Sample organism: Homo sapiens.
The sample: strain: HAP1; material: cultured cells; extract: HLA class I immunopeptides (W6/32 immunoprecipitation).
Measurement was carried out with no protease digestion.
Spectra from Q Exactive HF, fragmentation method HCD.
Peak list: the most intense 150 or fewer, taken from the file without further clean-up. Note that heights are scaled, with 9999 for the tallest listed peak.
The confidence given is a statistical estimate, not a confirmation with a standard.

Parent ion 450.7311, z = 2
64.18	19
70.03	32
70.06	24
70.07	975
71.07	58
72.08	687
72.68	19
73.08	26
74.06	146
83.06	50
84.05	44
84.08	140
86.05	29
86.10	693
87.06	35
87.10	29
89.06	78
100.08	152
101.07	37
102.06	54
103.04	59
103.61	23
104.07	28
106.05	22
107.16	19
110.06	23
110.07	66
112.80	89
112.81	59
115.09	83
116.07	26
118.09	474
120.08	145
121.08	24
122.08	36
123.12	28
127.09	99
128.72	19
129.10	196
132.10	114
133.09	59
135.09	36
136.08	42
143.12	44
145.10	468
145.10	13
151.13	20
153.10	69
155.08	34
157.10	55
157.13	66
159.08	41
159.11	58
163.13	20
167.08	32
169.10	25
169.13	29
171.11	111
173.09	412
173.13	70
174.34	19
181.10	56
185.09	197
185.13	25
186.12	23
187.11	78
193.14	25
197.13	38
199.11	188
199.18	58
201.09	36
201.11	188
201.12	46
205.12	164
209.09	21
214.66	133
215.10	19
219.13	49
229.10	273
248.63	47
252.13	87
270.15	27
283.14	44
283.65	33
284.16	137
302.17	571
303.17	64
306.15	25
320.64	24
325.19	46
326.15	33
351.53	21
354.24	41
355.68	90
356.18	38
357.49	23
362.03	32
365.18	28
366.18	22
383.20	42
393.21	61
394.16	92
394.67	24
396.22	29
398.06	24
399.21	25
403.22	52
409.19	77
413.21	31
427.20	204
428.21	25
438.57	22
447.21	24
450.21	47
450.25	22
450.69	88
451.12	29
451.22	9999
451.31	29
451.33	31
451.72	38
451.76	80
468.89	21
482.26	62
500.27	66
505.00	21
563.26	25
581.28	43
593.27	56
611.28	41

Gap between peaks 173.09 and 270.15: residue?
For a gap of 97.06, the match is proline (P), with residue mass 97.05.

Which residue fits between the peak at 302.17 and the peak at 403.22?
The spacing comes out at 101.05. That corresponds to threonine (T), residue mass 101.05.

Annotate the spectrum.
118.09 y1, 205.12 y2, 302.17 y3, 403.22 y4, 500.27 y5, 173.09 b2, 270.15 b3, 100.08 y1-H2O, 187.11 y2-H2O, 284.16 y3-H2O, 482.26 y5-H2O, 155.08 b2-H2O, 252.13 b3-H2O, 581.28 b6-H2O, 145.10 a2, 157.10 int. PS-CO, 167.08 int. PS-H2O, 171.11 int. TP-CO, 181.10 int. TP-H2O, 185.09 int. PS, 199.11 int. TP, 201.11 int. PM-CO, 229.10 int. PM, 326.15 int. PMP, 383.20 int. PTPS, 427.20 int. TPMP, 611.28 int. PMPTPS, 70.07 imm(P), 72.08 imm(V), 74.06 imm(T), 71.07 imm(P) isotope, 73.08 imm(V) isotope, 303.17 y3 isotope, 428.21 int. TPMP isotope

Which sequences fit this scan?
ATPMPTPSV - near certain

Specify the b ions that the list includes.
b2 and b3.

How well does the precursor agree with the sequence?
Calculated m/z: 450.7284; error: +6.0 ppm.